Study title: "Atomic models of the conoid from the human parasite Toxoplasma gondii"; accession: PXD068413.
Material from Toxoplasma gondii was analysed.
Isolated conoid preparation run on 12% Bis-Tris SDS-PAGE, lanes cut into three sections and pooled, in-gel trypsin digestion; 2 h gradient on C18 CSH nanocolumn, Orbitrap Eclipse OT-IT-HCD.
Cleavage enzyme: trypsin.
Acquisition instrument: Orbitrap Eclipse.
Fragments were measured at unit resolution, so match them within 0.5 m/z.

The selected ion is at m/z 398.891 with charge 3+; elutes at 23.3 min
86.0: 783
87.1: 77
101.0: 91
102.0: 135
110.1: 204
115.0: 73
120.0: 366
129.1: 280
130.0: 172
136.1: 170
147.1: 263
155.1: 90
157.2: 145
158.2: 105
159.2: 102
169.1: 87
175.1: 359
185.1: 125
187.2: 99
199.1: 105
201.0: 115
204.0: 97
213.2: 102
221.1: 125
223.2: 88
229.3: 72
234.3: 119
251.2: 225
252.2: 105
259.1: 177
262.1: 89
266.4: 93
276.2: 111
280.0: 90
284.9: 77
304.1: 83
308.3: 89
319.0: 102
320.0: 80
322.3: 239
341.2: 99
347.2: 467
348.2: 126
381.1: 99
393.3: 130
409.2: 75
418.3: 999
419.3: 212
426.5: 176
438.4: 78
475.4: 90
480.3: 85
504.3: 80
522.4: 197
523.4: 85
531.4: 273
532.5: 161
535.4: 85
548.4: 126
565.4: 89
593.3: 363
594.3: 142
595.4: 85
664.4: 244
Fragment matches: 175.1 -> y1 +R, 276.2 -> y2 +T, 347.2 -> y3 +A, 418.3 -> y4 +A, 531.4 -> y5 +L, 251.2 -> b2 +LH, 322.3 -> b3 +A, 522.4 -> b5 +AE, 593.3 -> b6 +A, 664.4 -> b7 +A, 157.2 -> y1-18, 504.3 -> b5-18, 223.2 -> a2, 86.0 -> Imm-L/I, 110.1 -> Imm-H, 419.3 -> y4 M+1, 523.4 -> b5 M+1, 594.3 -> b6 M+1
Best candidate: LHAAEAALAATR
Match probability: 0.99
Not ruled out: nothing close
Chemical formula: C51H87N17O16
Calculated monoisotopic mass: 1193.6517 Da
Explained intensity: 49%
Bonds covered: 9 of 11
From protein: Trichohyalin, putative (TGME49_242790, S8GPD1)
Protein positions: 981-992